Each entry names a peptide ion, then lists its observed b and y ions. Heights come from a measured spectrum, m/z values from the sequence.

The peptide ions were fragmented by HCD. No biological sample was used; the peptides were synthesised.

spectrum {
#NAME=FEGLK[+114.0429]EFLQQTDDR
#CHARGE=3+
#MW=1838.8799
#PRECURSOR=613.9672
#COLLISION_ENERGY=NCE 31
     Mass  Relative assignment
=============================
  175.119        33        y1
  277.118        83        b2
  290.146        56        y2
  317.643         5      y5²⁺
  334.140        32        b3
  381.672         6      y6²⁺
  405.173        23        y3
  438.215         5      y7²⁺
  447.224         7        b4
  506.221        80        y4
  539.782         5      b8²⁺
  634.279       100        y5
  689.362        26        b5
  697.339        37     y10²⁺
  753.881         8     y11²⁺
  762.338        99        y6
  782.392        41     y12²⁺
  818.404        20        b6
  846.913         8     y13²⁺
  875.422        44        y7
  965.473        28        b7
 1022.490        45        y8
 1078.557        11        b8
 1151.533        40        y9
}

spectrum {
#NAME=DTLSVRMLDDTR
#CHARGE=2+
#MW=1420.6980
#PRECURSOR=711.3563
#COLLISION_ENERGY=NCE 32
     Mass  Relative assignment
=============================
  175.119         5        y1
  217.082         3        b2
  276.167       100        y2
  391.194        11        y3
  653.843        18     y11²⁺
  672.367         3        b6
  750.345         3        y6
  916.492         3        b8
 1031.519        18        b9
 1146.546        54       b10
}

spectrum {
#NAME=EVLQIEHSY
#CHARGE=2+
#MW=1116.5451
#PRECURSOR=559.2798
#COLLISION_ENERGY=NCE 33
     Mass  Relative assignment
=============================
  182.081        18        y1
  229.118        77        b2
  268.111         3      y4²⁺
  269.113        15        y2
  342.202         6        b3
  388.682         4      y6²⁺
  406.172       100        y3
  445.224         9      y7²⁺
  470.261         5        b4
  535.215        56        y4
  583.345         2        b5
  648.299        97        y5
  776.357        49        y6
  889.441        75        y7
  936.479         2        b8
  988.510         2        y8
}

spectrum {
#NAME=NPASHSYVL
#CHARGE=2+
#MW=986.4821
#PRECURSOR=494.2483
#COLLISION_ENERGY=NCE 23
     Mass  Relative assignment
=============================
  132.102       100        y1
  212.103        14        b2
  231.170        44        y2
  283.140         5        b3
  297.635         2      b6²⁺
  379.167        63      b7²⁺
  388.701         2      y7²⁺
  428.701        89      b8²⁺
  437.227        56      y8²⁺
  507.231         4        b5
  594.263         8        b6
  618.325         3        y5
  705.357        12        y6
  757.326        95        b7
  776.394        15        y7
  856.395        93        b8
  873.446         6        y8
}

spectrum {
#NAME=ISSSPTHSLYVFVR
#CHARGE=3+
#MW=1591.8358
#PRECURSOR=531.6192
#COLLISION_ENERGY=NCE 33
     Mass  Relative assignment
=============================
  175.119        24        y1
  201.123        34        b2
  274.187         5        y2
  421.256        20        y3
  510.785        47      y8²⁺
  520.324        16        y4
  561.309         9      y9²⁺
  609.835        73     y10²⁺
  653.351        28     y11²⁺
  683.388        28        y5
  696.867        39     y12²⁺
  710.347         2        b7
  740.383       100     y13²⁺
  796.472        20        y6
  883.504        51        y7
 1020.562        16        y8
 1121.610         9        y9
 1218.663         8       y10
 1305.695         1       y11
}

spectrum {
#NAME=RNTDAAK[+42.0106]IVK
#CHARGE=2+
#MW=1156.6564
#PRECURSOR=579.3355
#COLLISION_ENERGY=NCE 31
     Mass  Relative assignment
=============================
  147.113        39        y1
  246.181        44        y2
  359.265        11        y3
  400.206        57      b7²⁺
  456.749         8      b8²⁺
  487.226        24        b4
  506.283         1      b9²⁺
  529.371         3        y4
  558.263         3        b5
  629.300        20        b6
  671.445        13        y6
  786.472         1        y7
  799.406       100        b7
  887.520         1        y8
  912.490        76        b8
 1001.563         5        y9
 1011.558        43        b9
}

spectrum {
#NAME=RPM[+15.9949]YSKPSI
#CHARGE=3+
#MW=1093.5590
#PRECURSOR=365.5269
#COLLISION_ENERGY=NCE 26
     Mass  Relative assignment
=============================
  132.102        14        y1
  201.102        22      b3²⁺
  219.134         5        y2
  254.161       100        b2
  316.187        41        y3
  326.150         2      b5²⁺
  401.197        35        b3
  421.210         2      y7²⁺
  438.723         3      b7²⁺
  444.282        15        y4
  482.239        14      b8²⁺
  531.314        23        y5
  564.260         6        b4
  651.292         6        b5
  694.377        12        y6
  779.387         5        b6
}

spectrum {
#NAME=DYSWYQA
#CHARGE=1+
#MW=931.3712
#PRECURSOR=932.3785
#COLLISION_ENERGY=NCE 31
     Mass  Relative assignment
=============================
  218.114        43        y2
  279.098        89        b2
  366.130       100        b3
  381.177        31        y3
  552.209        15        b4
  715.272         6        b5
}

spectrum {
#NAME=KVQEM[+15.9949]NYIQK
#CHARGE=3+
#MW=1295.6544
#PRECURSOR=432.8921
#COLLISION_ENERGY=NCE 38
     Mass  Relative assignment
=============================
  147.113       100        y1
  228.171        25        b2
  275.171        62        y2
  316.657         6      b5²⁺
  356.229        50        b3
  388.255        66        y3
  485.272        47        b4
  551.319        25        y4
  632.307        16        b5
  746.350        19        b6
}

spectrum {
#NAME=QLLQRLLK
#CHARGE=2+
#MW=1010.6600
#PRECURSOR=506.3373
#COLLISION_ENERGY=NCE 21
     Mass  Relative assignment
=============================
  147.113        78        y1
  242.150        62        b2
  260.197        31        y2
  355.234        18        b3
  373.281         7        y3
  376.742        23      b6²⁺
  385.766         9      y6²⁺
  433.285        52      b7²⁺
  442.308        21      y7²⁺
  529.382        14        y4
  639.394         7        b5
  657.441        31        y5
  752.478        37        b6
  770.525       100        y6
  865.562        82        b7
}

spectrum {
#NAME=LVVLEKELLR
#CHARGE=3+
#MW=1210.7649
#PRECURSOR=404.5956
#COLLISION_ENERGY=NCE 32
     Mass  Relative assignment
=============================
  175.119        32        y1
  213.160        55        b2
  288.203        13        y2
  312.228         5        b3
  329.716        20      y5²⁺
  394.237        12      y6²⁺
  401.287        30        y3
  450.779        50      y7²⁺
  500.314        41      y8²⁺
  530.330        61        y4
  549.848         8      y9²⁺
  658.425        75        y5
  787.467       100        y6
  900.551        46        y7
  999.620         3        y8
}

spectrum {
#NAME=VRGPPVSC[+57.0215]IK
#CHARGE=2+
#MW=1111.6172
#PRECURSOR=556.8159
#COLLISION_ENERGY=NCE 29
     Mass  Relative assignment
=============================
  147.113        71        y1
  256.177        25        b2
  260.197        40        y2
  303.690         5      b6²⁺
  313.198         6        b3
  347.206         3      b7²⁺
  420.228        19        y3
  427.221        24      b8²⁺
  507.260        33        y4
  606.372        36        b6
  693.404        28        b7
  800.433        13        y7
  853.435       100        b8
  857.455        62        y8
  966.519        86        b9
}

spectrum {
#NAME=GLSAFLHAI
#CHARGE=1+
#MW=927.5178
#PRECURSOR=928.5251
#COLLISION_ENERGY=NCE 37
     Mass  Relative assignment
=============================
  171.113        35        b2
  203.139         7        y2
  258.145        40        b3
  329.182        28        b4
  340.198       100        y3
  453.282         8        y4
  476.250        32        b5
  726.393        18        b7
}

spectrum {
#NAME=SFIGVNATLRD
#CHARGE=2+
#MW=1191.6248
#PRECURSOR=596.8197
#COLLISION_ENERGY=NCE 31
     Mass  Relative assignment
=============================
  235.108        50        b2
  290.146         4        y2
  348.192         6        b3
  394.717         1      y7²⁺
  403.230         4        y3
  405.213        12        b4
  479.769         8      y9²⁺
  504.282        14        b5
  575.315        11        y5
  689.362        48        b7
  788.426        16        y7
  845.448       100        y8
  958.532        31        y9
}